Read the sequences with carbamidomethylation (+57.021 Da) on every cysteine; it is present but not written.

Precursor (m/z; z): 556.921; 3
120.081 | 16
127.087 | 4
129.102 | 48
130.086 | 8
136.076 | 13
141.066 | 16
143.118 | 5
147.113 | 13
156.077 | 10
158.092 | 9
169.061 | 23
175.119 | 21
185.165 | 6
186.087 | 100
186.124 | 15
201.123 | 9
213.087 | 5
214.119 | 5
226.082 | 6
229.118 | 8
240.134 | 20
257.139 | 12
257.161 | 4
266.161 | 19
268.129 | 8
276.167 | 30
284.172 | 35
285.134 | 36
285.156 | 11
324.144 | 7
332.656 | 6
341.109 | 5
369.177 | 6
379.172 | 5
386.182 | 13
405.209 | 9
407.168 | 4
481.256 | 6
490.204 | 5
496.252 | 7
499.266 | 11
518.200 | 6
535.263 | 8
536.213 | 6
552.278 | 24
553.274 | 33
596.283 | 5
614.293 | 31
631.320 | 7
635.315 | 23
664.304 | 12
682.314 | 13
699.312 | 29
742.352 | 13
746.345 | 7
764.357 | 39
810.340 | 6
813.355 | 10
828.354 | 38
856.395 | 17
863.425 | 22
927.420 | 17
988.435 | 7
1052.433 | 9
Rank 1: HFTLDQNMEGPDHK
Reliability: 99%
Other contenders: none close
PTMs: none
Molecular formula: C71H105N21O24S
Calculated mass: 1667.7362 Da
Intensity explained: 38%
Bonds covered: 11 of 13
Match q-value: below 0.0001
Protein match: N-acetylneuraminic acid synthase (VSAL_I0169, B6EPC6)
Location: 249-262
Measured neutral mass: 1667.741 Da
Annotation:
y1: 147.11
y2: 284.17
y4: 496.25
y5: 553.27
y6: 682.31
y7: 813.36
b2: 285.13
b3: 386.18
b4: 499.27
b5: 614.29
b6: 742.35
b7: 856.40
y1-H2O: 129.10
y1-NH3: 130.09
y2-H2O: 266.16
y5-H2O: 535.26
y6-H2O: 664.30
y6-H2O++: 332.66
b4-H2O: 481.26
b5-H2O: 596.28
a2: 257.14
int. GPDH: 407.17
Imm-F: 120.08

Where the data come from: The sample derives from Aliivibrio salmonicida LFI1238. Experimental condition: strain: LFI1238; medium: minimal medium with 1% beta-chitin as sole carbon source; time: mid-exponential phase. Digest: trypsin. Precursors were fragmented using HCD; instrument: Q Exactive.